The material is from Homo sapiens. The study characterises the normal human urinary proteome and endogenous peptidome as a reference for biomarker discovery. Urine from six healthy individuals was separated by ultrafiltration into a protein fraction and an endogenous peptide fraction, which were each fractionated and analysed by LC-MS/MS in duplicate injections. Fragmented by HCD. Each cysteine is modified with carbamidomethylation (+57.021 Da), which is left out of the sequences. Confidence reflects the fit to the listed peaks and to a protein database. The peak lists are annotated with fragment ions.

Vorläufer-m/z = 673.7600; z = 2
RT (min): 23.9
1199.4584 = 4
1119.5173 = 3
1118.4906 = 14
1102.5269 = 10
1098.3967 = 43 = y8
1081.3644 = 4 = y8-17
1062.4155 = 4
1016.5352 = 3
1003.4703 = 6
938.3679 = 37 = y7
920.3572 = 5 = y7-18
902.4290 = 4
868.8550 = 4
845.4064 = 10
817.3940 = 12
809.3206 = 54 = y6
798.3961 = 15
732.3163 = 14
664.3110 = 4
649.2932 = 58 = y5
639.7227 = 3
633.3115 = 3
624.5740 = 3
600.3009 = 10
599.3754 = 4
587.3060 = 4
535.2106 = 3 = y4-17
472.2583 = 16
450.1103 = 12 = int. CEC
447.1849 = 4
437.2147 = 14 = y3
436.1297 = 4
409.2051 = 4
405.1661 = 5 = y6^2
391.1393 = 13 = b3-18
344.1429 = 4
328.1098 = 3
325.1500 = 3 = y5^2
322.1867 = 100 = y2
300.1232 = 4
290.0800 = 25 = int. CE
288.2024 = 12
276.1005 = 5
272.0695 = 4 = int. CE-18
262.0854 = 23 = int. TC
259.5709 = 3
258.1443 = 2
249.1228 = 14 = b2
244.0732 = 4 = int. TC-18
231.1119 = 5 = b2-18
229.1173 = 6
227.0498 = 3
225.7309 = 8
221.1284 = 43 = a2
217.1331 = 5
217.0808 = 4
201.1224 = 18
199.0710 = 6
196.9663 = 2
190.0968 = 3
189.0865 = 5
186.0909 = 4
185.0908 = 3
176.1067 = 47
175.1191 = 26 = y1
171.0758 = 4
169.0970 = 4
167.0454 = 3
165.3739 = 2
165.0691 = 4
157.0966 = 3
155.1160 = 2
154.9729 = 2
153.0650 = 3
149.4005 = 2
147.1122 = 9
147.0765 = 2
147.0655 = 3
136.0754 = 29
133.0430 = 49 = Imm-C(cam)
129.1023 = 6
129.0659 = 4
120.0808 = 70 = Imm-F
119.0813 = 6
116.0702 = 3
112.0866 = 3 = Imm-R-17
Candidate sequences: {"FTCECPDDFR": "high, 99%"}
Molecular formula: C56H79N15O20S2
Monoisotopic mass: 1345.5067 Da
Matched intensity: 61%
Bonds covered: 7 of 9
From protein: Low-density lipoprotein receptor-related protein 2 (LRP2, P98164)
Organism: Homo sapiens
Stretches of unproven order: F1-T2, P6-D7